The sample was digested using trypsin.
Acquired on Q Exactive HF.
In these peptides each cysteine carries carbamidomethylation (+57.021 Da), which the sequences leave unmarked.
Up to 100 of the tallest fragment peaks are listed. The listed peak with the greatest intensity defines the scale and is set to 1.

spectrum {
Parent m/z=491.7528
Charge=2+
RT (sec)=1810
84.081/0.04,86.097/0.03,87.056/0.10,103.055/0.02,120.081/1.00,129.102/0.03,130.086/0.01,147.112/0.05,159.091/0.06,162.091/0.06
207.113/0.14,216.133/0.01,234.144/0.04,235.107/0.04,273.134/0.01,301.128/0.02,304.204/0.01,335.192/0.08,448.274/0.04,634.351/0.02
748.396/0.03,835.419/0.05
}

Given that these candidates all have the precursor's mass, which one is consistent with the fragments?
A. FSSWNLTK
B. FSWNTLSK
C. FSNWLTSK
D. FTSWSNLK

Option: C; peptide: FSNWLTSK. b and y ions that find a matching peak: 4 for A, 6 for B, 8 for C and 2 for D.

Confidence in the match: 99%
Peak identities:
84.081	Imm-K-NH3
86.097	Imm-L/I
87.056	Imm-N
120.081	Imm-F
129.102	y1-H2O
130.086	y1-NH3
147.112	y1
159.091	Imm-W
207.113	a2
216.133	y2-H2O
234.144	y2
235.107	b2
273.134	internal-NW-CO
301.128	internal-NW
335.192	y3
448.274	y4
634.351	y5
748.396	y6
835.419	y7